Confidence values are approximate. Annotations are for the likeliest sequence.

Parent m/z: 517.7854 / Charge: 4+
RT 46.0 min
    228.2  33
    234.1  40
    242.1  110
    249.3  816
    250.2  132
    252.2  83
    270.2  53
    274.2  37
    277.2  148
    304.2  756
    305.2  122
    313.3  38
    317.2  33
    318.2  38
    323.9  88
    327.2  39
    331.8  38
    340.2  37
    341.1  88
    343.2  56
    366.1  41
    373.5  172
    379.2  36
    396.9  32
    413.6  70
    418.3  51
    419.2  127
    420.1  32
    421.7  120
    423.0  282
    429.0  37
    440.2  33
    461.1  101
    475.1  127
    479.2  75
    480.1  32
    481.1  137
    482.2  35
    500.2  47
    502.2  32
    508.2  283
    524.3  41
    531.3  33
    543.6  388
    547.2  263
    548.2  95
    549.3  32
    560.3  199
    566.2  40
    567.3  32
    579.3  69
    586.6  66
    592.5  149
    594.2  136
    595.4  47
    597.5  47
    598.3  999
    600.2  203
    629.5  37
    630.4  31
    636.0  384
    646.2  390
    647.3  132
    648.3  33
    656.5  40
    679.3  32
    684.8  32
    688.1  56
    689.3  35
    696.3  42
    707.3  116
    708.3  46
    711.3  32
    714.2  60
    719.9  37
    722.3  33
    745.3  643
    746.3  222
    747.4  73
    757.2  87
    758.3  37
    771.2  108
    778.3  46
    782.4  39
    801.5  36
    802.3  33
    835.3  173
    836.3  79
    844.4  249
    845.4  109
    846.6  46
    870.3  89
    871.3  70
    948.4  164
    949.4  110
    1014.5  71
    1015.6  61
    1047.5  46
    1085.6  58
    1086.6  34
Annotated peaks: y2 +ER (304.2) | y3 +D (419.2) | y4 +K (547.2) | y5 +V (646.2) | y5^2 (323.9) | y6 +V (745.3) | y7 +V (844.4) | y9 +GL (1014.5) | y10 +A (1085.6) | y10^2 (543.6) | y11^2 +L (600.2) | y12^2 +L (656.5) | y14^2 +ND (771.2) | y17^3 +GGH (598.3) | y18^3 +L (636.0) | b2 +YL (277.2) | b7 (757.2) | b8 +L (870.3) | y3 13C (420.1) | y4 13C (548.2) | y5 13C (647.3) | y6 13C (746.3) | b7 13C (758.3) | y7 13C (845.4) | y10 13C (1086.6)
Peptide call: YLGGHNDLLAGLVVVKDER (99%)
Molecular formula: C92H150N26O28
Calculated monoisotopic mass: 2067.1113 Da
Precursor error: +0.6 ppm
Explained intensity: 49%
Species: Bacillus subtilis

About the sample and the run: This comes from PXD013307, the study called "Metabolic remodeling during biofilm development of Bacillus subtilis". Origin (species): Bacillus subtilis subsp. subtilis NCIB 3610 = ATCC 6051 = DSM 10. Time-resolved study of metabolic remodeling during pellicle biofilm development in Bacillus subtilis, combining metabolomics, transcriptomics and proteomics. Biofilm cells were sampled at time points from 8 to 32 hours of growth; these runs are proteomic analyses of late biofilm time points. Digestion was done with trypsin. MS2 fragmentation method: HCD. Low-resolution MS/MS; allow 0.5 m/z on fragment masses.